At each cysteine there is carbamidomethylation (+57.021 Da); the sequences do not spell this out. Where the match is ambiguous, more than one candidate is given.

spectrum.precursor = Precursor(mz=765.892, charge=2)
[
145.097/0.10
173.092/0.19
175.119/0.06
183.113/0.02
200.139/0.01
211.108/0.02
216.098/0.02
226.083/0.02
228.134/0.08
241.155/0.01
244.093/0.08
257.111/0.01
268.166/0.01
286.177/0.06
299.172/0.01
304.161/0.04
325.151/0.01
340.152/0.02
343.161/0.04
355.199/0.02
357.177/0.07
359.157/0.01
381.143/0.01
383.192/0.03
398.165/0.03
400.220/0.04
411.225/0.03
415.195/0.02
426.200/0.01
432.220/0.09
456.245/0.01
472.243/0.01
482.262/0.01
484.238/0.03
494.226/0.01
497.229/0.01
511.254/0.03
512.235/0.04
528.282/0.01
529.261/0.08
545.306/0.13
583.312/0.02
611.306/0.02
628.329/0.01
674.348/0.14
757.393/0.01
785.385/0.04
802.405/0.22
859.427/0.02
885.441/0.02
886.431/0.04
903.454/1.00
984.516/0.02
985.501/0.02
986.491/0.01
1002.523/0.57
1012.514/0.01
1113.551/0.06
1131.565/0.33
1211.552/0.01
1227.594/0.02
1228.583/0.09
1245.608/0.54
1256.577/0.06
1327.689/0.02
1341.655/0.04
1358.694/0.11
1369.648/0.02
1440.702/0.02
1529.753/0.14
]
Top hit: TALNEVTQELQER
Estimated probability: 99%
Runners-up: none
Modifications: none
Chemical formula: C63H107N19O25
Calculated monoisotopic mass: 1529.7686 Da
Bonds covered: 11 of 12
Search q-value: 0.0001
Observed mass: 1529.769 Da
Annotation: a2 145.097; b2 173.092; y1 175.119; internal LN-CO 200.139; internal NE-CO 216.098; internal NE-H2O 226.083; internal LN 228.134; internal NE 244.093; b3-H2O 268.166; b3 286.177; internal ALN 299.172; y2 304.161; internal NEV-H2O 325.151; internal NEV 343.161; internal LNE 357.177; internal TQE 359.157; b4-NH3 383.192; b4 400.220; y3-NH3 415.195; y3 432.220; internal LNEV 456.245; internal TQEL 472.243; b5-H2O 511.254; b5-NH3 512.235; y4-NH3 528.282; b5 529.261; y4 545.306; b6-NH3 611.306; b6 628.329; y5 674.348; y6-NH3 785.385; y6 802.405; y7-H2O 885.441; y7-NH3 886.431; y7 903.454; y8-H2O 984.516; y8-NH3 985.501; y8 1002.523; y9-H2O 1113.551; y9 1131.565; y10-H2O 1227.594; y10-NH3 1228.583; y10 1245.608; y11-NH3 1341.655; y11 1358.694

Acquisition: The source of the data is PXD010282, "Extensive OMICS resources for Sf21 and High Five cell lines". Species in the dataset: Spodoptera frugiperda and Trichoplusia ni. The sample: strain: High Five; material: cells; extract: tryptic peptides, high pH reversed-phase prefractionated; method: MaxQuant Andromeda peak list, HCD FTMS. Digested with trypsin. Fragment m/z values are singly charged equivalents where a charge could be assigned, and as recorded otherwise.